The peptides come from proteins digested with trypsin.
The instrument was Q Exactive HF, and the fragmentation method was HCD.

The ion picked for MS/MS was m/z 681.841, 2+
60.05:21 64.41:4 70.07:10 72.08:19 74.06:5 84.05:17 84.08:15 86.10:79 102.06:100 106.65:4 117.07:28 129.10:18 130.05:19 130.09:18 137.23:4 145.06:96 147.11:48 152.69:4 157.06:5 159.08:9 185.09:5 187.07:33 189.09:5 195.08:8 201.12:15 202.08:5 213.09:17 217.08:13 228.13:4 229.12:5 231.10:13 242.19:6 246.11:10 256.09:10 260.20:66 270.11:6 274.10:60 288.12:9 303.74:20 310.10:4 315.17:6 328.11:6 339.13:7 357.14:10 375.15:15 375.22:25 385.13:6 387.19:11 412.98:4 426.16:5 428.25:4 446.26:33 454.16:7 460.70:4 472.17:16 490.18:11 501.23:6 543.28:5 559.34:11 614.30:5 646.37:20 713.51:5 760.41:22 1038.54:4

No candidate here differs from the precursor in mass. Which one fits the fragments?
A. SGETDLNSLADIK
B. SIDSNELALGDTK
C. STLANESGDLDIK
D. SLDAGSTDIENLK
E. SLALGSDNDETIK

SGETDLNSLADIK, listed as A.

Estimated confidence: 99%
Fragment assignments:
y1	147.11
y2	260.20
y3	375.22
y4	446.26
y5	559.34
y6	646.37
y7	760.41
b2	145.06
b3	274.10
b4	375.15
b5	490.18
y1-18	129.10
y1-17	130.09
y2-18	242.19
y4-18	428.25
b3-18	256.09
b4-18	357.14
b5-18	472.17
a1	60.05
a2	117.07
a3	246.11
internal-GE-28	159.08
internal-GE	187.07
internal-TD-28	189.09
internal-SL	201.12
internal-NS	202.08
internal-ET-18	213.09
internal-TD	217.08
internal-LN	228.13
internal-DL	229.12
internal-ET	231.10
internal-GET-18	270.11
internal-GET	288.12
internal-LNS	315.17
internal-SLAD	387.19
T immonium	74.06
E-18 immonium	84.05
K-17 immonium	84.08
L/I immonium	86.10
E immonium	102.06